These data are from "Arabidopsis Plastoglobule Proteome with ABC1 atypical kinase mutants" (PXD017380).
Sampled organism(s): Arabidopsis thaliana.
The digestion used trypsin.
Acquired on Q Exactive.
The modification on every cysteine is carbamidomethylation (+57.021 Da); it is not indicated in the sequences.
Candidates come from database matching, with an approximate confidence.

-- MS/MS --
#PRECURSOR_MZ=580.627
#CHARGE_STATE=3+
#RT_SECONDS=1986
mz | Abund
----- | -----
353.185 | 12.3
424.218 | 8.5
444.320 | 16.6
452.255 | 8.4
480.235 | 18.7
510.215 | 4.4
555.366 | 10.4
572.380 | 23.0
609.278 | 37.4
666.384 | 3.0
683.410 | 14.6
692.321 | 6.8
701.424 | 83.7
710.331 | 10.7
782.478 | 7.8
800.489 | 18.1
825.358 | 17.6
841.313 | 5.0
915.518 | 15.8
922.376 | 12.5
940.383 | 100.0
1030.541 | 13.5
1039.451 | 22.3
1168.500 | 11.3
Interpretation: VHGWETDDVEQIAIK (confidence 0.98)
Mods: none | Backbone bonds with an ion: 8 of 14 | Measured neutral mass: 1738.859 Da | Order not shown by the fragments: V1-W4, I12-K15
Fragment annotation:
m/z 940.383: b8
m/z 701.424: y6
m/z 609.278: b5
m/z 572.380: y5
m/z 1039.451: b9
m/z 480.235: b4
m/z 800.489: y7
m/z 825.358: b7
m/z 444.320: y4
m/z 915.518: y8
m/z 683.410: y6-18
m/z 1030.541: y9
m/z 922.376: b8-18
m/z 1168.500: b10
m/z 710.331: b6
m/z 782.478: y7-18
m/z 692.321: b6-18
m/z 510.215: int(HGWE)